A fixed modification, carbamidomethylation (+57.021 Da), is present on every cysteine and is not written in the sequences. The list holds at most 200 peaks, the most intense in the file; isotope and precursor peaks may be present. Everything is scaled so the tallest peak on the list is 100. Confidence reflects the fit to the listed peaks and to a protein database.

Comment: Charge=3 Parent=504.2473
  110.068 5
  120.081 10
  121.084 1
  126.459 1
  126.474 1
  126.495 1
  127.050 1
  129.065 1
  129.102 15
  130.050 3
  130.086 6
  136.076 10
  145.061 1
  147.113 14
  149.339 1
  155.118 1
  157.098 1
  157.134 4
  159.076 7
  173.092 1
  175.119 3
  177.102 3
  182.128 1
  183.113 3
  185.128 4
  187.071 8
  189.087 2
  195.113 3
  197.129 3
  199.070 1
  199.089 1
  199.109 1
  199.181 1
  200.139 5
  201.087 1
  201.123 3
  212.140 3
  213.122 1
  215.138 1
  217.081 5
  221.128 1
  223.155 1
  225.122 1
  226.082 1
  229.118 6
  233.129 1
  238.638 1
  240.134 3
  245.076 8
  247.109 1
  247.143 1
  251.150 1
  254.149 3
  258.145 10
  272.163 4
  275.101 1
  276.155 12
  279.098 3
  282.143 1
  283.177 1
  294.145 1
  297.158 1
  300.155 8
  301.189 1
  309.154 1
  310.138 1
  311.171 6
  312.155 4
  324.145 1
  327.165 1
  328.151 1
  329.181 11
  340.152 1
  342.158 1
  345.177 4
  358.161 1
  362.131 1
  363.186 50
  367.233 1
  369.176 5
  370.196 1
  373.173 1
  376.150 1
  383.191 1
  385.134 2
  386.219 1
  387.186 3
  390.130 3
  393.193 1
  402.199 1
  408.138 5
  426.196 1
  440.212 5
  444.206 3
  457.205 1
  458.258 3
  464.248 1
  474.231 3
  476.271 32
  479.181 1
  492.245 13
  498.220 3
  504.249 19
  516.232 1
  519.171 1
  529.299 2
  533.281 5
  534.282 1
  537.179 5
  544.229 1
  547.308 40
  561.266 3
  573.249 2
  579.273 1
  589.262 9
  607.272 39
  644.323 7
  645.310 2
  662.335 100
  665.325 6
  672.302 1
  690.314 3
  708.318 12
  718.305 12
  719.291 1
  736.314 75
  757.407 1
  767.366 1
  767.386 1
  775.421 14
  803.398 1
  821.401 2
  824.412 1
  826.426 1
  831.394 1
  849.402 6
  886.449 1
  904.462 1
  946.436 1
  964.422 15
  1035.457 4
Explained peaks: 129.102 is y(1)-H2O, 130.086 is y(1)-NH3, 136.076 is imm(Y), 147.113 is y(1), 157.134 is int AL-CO, 159.076 is int DA-CO, 173.092 is y(3)-H2O++, 182.128 is b(2)-H2O, 183.113 is b(2)-NH3, 185.128 is int AL, 187.071 is int DA, 189.087 is int SE-CO, 199.070 is int SE-H2O, 200.139 is b(2), 201.087 is int AE, 201.123 is int LS, 217.081 is int SE, 229.118 is int LD, 238.638 is y(4)++, 245.076 is int DE, 258.145 is y(2)-H2O, 276.155 is y(2), 279.098 is int YD, 300.155 is int LDA, 301.189 is a(3), 311.171 is b(3)-H2O, 312.155 is b(3)-NH3, 329.181 is b(3), 340.152 is int DEL-H2O, 345.177 is y(3)-H2O, 358.161 is int DEL, 363.186 is y(3), 387.186 is int DALS, 390.130 is int EYD-H2O, 408.138 is int EYD, 458.258 is y(4)-H2O, 464.248 is a(4), 474.231 is b(4)-H2O, 476.271 is y(4), 492.245 is b(4), 504.249 is precursor+++, 529.299 is y(5)-H2O, 537.179 is int EYDE, 547.308 is y(5), 579.273 is a(5), 589.262 is b(5)-H2O, 607.272 is b(5), 644.323 is y(6)-H2O, 645.310 is y(6)-NH3, 662.335 is y(6), 708.318 is a(6), 718.305 is b(6)-H2O, 719.291 is b(6)-NH3, 736.314 is b(6), 757.407 is y(7)-H2O, 775.421 is y(7), 821.401 is a(7), 831.394 is b(7)-H2O, 849.402 is b(7), 886.449 is y(8)-H2O, 904.462 is y(8), 964.422 is b(8), 1035.457 is b(9)
Assignment: KAEYDELDALSEK
ID confidence: 0.99
Mods: none | Monoisotopic mass: 1509.7199 Da | Intensity explained: 83% | Backbone bonds with an ion: 11 of 12 | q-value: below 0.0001 | Order taken from the database: K1-A2

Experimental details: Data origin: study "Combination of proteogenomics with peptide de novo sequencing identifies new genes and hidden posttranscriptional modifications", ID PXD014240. The sample under study is from Sordaria macrospora. Recorded for this sample: strain: R19027 (wild type); genotype: wild type; genome: PRJNA391581; material: mycelium; time: 7 days; medium: BMM liquid medium; method: trypsin digestion, pH 8. The proteins had been digested by trypsin.